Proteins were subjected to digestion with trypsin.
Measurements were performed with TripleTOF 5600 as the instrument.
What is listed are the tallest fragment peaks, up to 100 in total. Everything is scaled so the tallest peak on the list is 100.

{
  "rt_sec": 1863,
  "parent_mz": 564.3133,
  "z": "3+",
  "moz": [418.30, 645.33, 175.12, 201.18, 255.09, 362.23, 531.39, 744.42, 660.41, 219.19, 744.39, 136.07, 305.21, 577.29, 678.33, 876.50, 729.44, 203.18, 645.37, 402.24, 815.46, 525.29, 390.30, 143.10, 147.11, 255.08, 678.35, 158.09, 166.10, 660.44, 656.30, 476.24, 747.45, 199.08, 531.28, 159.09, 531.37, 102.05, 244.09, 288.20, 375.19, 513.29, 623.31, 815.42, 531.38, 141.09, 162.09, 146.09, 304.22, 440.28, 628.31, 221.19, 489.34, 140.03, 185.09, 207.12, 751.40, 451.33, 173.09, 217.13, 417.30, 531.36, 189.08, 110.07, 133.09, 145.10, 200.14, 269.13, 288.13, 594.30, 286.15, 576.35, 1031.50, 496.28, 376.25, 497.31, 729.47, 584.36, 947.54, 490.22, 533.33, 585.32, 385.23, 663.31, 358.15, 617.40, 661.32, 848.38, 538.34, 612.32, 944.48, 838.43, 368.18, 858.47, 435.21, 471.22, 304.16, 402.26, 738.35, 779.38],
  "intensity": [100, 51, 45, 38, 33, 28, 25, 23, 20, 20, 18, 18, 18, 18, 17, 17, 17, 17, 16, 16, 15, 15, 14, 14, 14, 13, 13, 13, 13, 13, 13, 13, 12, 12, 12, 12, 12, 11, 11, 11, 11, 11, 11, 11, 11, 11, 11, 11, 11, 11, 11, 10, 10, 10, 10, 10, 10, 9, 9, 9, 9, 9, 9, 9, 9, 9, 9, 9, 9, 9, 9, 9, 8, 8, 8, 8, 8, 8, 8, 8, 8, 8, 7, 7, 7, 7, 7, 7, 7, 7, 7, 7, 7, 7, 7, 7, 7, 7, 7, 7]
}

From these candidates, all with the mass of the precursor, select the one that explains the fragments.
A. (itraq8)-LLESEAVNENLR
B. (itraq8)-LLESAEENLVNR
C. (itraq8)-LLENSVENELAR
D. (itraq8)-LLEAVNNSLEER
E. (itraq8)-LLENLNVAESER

It's A: (itraq8)-LLESEAVNENLR. Tally of matched b and y ions: 13 for A, 8 for B, 4 for C, 5 for D and 5 for E.

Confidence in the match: confident, 99%
Peak labels: y1 = 175.12; y2 = 288.20; y3 = 402.24; y5 = 645.33; y6 = 744.39; y7 = 815.42; y8 = 944.48; y9 = 1031.50; b1 = 418.30; b2 = 531.38; b4 = 747.45; b5 = 876.50; b6 = 947.54; y1-17 = 158.09; y4-18 = 513.29; y5-17 = 628.31; b4-18 = 729.44; a1 = 390.30; cleaved tag = 305.21